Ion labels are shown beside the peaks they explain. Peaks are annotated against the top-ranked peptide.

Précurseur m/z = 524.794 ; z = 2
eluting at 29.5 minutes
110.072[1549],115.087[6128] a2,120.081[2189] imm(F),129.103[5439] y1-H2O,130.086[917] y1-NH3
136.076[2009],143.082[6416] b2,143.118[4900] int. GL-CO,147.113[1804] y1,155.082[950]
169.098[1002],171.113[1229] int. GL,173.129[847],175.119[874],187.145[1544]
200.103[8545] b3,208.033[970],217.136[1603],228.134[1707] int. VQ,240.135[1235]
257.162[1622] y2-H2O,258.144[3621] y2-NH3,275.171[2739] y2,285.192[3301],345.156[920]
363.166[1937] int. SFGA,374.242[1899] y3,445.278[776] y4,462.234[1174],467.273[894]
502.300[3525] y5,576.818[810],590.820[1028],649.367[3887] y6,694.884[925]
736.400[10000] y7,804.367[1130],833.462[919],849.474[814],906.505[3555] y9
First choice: AAGLSFGAVQK (secure)
PTMs: none
Share of listed intensity explained: 75%
Bonds covered: 9 of 10
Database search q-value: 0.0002
Precursor neutral mass: 1047.573 Da
Residues the ladder does not order: none

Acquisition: The enzyme used for digestion was trypsin. Which instrument and fragmentation? Q Exactive and HCD.